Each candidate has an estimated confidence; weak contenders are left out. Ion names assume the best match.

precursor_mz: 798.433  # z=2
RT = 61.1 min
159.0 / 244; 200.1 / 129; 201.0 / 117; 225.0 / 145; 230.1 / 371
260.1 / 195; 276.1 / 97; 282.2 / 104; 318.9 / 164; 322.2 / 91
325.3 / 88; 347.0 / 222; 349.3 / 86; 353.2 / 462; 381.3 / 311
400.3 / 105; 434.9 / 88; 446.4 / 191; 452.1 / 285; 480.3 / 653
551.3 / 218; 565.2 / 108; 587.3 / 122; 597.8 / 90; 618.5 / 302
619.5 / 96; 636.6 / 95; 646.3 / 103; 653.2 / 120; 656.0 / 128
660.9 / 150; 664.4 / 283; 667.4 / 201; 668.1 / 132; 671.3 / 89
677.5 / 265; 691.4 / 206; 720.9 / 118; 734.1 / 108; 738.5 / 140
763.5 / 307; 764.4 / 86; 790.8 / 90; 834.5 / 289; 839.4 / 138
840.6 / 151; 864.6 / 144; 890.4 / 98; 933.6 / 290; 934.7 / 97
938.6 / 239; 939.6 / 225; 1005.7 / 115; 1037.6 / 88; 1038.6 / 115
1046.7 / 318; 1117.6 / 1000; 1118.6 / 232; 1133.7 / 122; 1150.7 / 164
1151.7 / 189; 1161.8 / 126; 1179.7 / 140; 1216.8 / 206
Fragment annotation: {"y6": 667.4, "y7 +A": 738.5, "y8 +T": 839.4, "y9 +V": 938.6, "y10 +V": 1037.6, "y11 +L": 1150.7, "y13++ +AV": 660.9, "b2 +C(+57.02)D": 276.1, "b3 +A": 347.0, "b4 +V": 446.4, "y11-NH3": 1133.7, "b8-H2O": 840.6}
What it could be:
1) C(+57.02)DAVLVVTAPAPVQR (fairly confident)
Mods: carbamidomethylation on C1 | Chemical formula: C69H118N20O21S | Calculated monoisotopic mass: 1594.8501 Da | Share of listed intensity explained: 16% | Cleavages seen: 8 of 14 | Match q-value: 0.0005 | Source protein: Dephospho-CoA kinase (coaE, A0AAX3WLA2) | Protein positions: 132-146

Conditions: The sample was sourced from Methylorubrum extorquens PA1. Recorded for this sample: strain: PA1; material: bacterial cells. The enzyme used for digestion was trypsin. Fragment spectra were generated by HCD and measured on Orbitrap Fusion. Fragment m/z values are accurate only to about 0.5.